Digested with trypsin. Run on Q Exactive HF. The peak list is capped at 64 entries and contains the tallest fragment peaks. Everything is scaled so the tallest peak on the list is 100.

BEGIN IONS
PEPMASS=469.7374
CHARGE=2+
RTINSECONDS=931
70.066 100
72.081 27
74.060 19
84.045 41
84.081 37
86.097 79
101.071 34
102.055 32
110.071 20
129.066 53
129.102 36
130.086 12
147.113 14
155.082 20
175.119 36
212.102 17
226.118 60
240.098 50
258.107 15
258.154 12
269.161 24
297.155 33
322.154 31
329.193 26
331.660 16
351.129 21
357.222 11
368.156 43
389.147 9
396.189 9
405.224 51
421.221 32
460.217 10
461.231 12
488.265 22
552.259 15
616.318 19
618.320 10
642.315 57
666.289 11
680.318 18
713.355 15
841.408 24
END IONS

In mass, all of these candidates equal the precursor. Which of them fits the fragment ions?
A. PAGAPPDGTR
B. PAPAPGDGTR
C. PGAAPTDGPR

Which one? C, PGAAPTDGPR.

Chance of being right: 99%
Explained peaks: 70.066: immonium P, 74.060: immonium T, 155.082: b2, 175.119: y1, 226.118: b3, 269.161: a4, 297.155: b4, 329.193: y3, 642.315: y6, 713.355: y7, 841.408: y9